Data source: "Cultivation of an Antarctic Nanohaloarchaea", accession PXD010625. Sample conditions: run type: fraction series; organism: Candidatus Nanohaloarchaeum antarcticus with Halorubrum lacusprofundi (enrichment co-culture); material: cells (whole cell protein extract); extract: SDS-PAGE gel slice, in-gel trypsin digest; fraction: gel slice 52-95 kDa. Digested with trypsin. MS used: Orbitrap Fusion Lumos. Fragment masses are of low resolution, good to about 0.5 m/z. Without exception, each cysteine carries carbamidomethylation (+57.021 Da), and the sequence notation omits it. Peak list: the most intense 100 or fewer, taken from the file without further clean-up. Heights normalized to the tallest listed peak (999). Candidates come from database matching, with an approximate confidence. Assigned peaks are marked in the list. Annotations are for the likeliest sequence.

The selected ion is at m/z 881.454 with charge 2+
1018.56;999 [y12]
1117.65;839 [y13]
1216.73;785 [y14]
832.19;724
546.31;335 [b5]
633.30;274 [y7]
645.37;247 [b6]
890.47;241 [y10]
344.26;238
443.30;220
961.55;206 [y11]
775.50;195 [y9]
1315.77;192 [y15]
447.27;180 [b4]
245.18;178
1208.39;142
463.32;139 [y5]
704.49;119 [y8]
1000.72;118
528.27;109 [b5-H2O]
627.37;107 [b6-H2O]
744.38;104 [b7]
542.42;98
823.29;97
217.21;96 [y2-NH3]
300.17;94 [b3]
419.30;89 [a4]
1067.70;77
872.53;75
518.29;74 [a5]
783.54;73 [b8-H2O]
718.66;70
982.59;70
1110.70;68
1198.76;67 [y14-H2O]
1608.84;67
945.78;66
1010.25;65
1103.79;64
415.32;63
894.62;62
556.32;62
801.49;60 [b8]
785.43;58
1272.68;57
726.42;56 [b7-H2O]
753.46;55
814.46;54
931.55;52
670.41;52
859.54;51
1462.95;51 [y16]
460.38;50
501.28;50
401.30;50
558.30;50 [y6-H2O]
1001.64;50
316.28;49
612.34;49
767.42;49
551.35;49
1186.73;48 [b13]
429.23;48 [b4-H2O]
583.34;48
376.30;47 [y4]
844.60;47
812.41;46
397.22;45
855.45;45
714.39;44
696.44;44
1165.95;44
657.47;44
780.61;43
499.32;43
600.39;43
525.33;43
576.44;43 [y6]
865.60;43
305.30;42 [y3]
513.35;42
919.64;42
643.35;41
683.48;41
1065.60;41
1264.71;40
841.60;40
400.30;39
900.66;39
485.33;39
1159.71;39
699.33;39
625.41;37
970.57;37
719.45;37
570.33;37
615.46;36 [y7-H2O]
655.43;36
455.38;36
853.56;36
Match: SDPFVVVGADAAGLSAASK
Confidence: very strong, 99%
PTMs: none
Formula: C77H124N20O27
Theoretical neutral mass: 1760.8945 Da
Intensity explained: 56%
Bond coverage: 14 of 18
Neutral mass: 1760.893 Da
Order not fixed by the main ion series: S1-P3, A17-K19